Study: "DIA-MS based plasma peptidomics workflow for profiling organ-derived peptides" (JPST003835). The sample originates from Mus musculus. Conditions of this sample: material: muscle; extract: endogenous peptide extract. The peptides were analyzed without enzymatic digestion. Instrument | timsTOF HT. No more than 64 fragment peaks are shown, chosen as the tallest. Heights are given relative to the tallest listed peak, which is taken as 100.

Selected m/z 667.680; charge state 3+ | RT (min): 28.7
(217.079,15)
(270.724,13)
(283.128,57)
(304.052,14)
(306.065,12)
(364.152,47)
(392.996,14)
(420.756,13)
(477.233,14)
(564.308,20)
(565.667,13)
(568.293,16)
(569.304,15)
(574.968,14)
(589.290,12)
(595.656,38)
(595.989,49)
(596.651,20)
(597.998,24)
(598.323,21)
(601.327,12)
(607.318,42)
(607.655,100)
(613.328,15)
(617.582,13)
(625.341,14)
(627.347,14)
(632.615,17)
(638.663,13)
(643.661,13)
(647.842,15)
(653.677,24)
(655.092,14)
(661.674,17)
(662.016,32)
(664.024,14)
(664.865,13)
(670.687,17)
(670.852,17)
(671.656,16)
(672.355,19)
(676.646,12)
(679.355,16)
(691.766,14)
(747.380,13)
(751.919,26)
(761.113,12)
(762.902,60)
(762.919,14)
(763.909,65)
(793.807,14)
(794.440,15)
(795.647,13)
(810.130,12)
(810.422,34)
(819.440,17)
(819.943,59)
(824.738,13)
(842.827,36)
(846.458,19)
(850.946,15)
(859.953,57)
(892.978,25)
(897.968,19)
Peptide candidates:
* SEFLGKRPWFAGDKVTY (confidence 0.90)
Mods: none
Elemental formula: C95H137N23O25
Monoisotopic mass: 2000.0156 Da
Intensity explained: 31%
Bond coverage: 6 of 16
Measured neutral mass: 2000.018 Da
Residues the ladder does not order: G5-K14, T16-Y17
Assigned peaks: 217.079 b2; 283.128 y2; 364.152 b3; 477.233 b4; 595.656 y15(3+); 595.989 y15(3+) isotope; 638.663 y16(3+); 661.674 precursor-H2O(3+); 762.902 y13(2+); 810.422 b14(2+); 819.440 y14(2+); 850.946 b15-H2O(2+); 859.953 b15(2+); 892.978 y15(2+)